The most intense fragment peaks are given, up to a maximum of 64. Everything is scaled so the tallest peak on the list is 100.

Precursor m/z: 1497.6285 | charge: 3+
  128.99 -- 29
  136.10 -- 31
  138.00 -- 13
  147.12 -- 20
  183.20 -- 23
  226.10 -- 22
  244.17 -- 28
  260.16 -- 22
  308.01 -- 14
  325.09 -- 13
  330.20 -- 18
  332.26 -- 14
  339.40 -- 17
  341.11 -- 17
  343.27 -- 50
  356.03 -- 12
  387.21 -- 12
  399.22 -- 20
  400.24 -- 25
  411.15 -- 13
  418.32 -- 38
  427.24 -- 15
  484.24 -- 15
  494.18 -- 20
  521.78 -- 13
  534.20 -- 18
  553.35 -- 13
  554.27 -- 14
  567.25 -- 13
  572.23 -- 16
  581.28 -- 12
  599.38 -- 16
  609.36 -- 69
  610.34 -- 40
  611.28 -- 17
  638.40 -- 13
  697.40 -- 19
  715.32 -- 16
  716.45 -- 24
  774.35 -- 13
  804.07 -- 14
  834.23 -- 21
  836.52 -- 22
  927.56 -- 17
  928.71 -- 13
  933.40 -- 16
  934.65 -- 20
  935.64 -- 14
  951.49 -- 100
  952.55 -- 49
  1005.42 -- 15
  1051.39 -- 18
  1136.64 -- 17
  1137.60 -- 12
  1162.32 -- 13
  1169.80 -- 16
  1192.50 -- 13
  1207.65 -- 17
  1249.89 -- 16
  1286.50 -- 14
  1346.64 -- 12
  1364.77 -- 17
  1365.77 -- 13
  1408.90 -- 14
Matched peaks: no assignments
Peptide: unidentified
Measured neutral mass: 4489.864 Da

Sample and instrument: Derived from Mus musculus. Spectra were acquired on Orbitrap Fusion Lumos. The fragment scans are low resolution (about ±0.5 m/z).